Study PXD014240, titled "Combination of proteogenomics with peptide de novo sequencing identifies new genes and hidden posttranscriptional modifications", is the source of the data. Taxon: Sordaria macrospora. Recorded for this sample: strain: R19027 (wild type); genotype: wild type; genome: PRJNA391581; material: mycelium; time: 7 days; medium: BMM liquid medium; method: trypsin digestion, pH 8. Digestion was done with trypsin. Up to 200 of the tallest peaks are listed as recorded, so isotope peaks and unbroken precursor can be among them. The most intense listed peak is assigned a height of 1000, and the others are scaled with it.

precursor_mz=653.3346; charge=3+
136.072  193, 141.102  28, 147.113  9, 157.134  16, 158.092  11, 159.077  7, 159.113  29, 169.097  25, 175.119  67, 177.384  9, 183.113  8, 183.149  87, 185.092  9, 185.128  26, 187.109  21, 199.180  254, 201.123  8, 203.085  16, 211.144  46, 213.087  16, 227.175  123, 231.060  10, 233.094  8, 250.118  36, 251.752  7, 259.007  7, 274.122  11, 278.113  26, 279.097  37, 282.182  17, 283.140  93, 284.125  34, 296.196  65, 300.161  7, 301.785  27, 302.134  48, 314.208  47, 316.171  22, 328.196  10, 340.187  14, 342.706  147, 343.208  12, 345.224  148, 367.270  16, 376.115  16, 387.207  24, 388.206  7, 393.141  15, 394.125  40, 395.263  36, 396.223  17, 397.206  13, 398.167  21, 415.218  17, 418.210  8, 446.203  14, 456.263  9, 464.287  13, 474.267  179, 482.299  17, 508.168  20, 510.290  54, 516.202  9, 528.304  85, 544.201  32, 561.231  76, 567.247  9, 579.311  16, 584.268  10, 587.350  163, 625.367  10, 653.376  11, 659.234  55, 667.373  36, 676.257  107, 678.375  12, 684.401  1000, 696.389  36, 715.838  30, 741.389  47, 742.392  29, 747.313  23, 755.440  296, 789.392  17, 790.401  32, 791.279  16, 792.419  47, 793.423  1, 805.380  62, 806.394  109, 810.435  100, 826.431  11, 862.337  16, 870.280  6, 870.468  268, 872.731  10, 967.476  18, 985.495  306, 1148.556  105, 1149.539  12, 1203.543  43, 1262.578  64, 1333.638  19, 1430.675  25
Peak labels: y1 175.119, y3 345.224, y4 474.267, y5 587.350, y6 684.401, y6^2 342.706, y7 755.440, y8 870.468, y9 985.495, y10 1148.556, y12 1333.638, b2 227.175, b3 314.208, b5 528.304, b7 696.389, b8 810.435, b11 1203.543, y1-17 158.092, y3-17 328.196, y6-17 667.373, y9-18 967.476, b3-18 296.196, b4-18 395.263, b5-18 510.290, b7-18 678.375, b8-18 792.419, a2 199.180, PA-28 internal 141.102, SV-28 internal 159.113, PA internal 169.097, LS-18 internal 183.113, PL-28 internal 183.149, DP-28 internal 185.092, SV internal 187.109, LS internal 201.123, PL internal 211.144, DP internal 213.087, DD internal 231.060, NY-28 internal 250.118, NY internal 278.113, YD internal 279.097, APL internal 282.182, PAN internal 283.140, DPA internal 284.125, SVD internal 302.134, PLE internal 340.187, NYD internal 393.141, YDD internal 394.125, DAPL internal 397.206, DPAN internal 398.167, LSVD internal 415.218, PANY internal 446.203, NYDD internal 508.168, PANYD internal 561.231, PANYDD internal 676.257, y6^2 isotope 343.208, b8-18 isotope 793.423
Top candidate: LLSVDPANYDDAPLEGIR (prob. 0.99)
Chemical formula: C86H136N22O30
Precursor error: +1.4 ppm
Explained intensity: 80%
Bond coverage: 14 of 17
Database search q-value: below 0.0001
Measured neutral mass: 1956.982 Da